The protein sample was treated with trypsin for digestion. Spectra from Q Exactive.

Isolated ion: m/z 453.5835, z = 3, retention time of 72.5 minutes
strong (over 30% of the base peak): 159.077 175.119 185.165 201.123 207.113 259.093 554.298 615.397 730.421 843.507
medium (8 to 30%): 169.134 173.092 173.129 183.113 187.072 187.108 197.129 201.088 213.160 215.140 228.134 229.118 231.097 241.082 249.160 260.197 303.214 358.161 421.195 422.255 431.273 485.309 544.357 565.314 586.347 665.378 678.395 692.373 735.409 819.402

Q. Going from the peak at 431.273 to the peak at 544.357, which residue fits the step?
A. Taking the difference yields 113.084, in agreement with leucine or isoleucine (L/I), residue mass 113.084.

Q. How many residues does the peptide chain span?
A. Length: 12 residues.

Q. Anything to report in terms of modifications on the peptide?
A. Nope.

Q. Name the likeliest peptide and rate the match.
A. SAEEVIDALQKR
Match confidence: confident, 99%

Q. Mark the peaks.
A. y6 (730.42) | b2 (159.08) | y1 (175.12) | y7 (843.51) | y5 (615.40) | y3 (431.27) | y4 (544.36) | y7++ (422.26) | y2 (303.21) | int. EEV (358.16)

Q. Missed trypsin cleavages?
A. 1, C-terminal to K11.

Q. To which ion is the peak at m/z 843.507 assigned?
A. The signal at m/z 843.507 corresponds to y7, namely the last 7 residues (IDALQKR), charge 1+.

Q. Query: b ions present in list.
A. b2.

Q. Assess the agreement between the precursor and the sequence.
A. The calculated m/z equals 453.5807; accordingly, the error equals +6.3 ppm.